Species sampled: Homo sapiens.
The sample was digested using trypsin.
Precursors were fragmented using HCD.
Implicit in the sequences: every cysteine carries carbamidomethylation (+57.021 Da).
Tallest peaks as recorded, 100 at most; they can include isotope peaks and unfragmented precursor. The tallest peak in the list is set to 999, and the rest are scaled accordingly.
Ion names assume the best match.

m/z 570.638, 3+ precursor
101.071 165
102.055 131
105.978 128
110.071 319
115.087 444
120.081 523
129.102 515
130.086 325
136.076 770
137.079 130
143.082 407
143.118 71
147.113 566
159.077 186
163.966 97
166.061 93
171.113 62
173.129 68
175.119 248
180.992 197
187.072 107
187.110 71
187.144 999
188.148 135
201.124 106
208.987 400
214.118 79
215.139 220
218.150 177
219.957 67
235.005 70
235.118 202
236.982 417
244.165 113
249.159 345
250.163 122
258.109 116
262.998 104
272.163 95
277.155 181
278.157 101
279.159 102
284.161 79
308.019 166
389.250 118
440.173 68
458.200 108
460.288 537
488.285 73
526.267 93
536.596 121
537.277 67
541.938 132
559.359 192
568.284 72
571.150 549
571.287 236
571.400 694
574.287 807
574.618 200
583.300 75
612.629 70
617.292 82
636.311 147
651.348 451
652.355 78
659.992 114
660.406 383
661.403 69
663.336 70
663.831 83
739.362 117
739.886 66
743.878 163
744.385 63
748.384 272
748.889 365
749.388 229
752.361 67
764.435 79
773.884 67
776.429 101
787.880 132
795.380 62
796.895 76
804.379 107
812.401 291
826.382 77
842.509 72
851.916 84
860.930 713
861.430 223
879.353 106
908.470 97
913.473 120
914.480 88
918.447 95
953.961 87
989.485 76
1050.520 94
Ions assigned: 147.11: y1+ | 218.15: y2+ | 776.43: y8+ | 913.47: y9+ | 1050.52: y10+ | 663.34: y12++ | 748.38: y14++ | 215.14: b2+ | 272.16: b3+ | 129.10: y1-H2O+ | 130.09: y1-NH3+ | 201.12: y2-NH3+ | 739.89: y14-NH3++ | 773.88: b15-NH3++ | 187.14: a2+ | 244.17: a3+ | 101.07: imm. Q | 110.07: imm. H | 120.08: imm. F | 188.15: a2+ M+1 | 748.89: y14++ M+1 | 749.39: y14++ M+2 | 914.48: y9+ M+1
Plausible peptides:
#1 TLGLFQHHDAITGTAK [confident, 99%]
PTMs: none | Chemical formula: C76H120N22O23 | Calculated monoisotopic mass: 1708.8897 Da | Share of listed intensity explained: 29% | Organism: Homo sapiens | Order not shown by the fragments: T1-L2, F5-Q6, D9-T14